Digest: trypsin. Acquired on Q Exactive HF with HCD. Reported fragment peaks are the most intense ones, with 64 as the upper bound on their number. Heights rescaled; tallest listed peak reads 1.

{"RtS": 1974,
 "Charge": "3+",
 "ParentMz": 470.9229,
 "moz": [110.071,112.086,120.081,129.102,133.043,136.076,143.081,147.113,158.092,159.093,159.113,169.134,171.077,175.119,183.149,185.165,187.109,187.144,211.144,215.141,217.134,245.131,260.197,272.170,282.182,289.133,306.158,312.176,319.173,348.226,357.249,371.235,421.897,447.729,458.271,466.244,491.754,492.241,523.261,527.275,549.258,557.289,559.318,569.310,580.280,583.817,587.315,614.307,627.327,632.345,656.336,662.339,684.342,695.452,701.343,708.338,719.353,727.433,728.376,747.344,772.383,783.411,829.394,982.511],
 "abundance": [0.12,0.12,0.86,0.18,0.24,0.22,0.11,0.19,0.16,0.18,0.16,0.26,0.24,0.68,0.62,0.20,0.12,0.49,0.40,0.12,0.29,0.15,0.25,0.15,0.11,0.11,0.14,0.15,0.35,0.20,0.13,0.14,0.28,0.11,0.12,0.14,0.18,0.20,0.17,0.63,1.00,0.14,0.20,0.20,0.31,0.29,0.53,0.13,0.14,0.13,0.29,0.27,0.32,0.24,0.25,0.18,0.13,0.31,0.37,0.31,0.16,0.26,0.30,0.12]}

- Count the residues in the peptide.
  12 residues.

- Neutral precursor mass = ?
  Mass (neutral) 1409.747 Da, computed as (m/z − 1.00728) × 3.

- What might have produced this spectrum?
  FPIAAQVDKEHR (near certain, 99%)

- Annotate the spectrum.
  120.081 Imm-F, 175.119 y1, 527.275 y9 2+, 684.342 y5, 217.134 a2, 583.817 y10 2+, 421.897 y11 3+, 783.411 y6, 569.310 y4, 491.754 y8 2+, 158.092 y1-NH3, 312.176 y2, 245.131 b2, 632.345 y11 2+, 982.511 y8, 112.086 Imm-R-NH3, 110.071 Imm-H, 447.729 y7-NH3 2+, 282.182 int(PIA)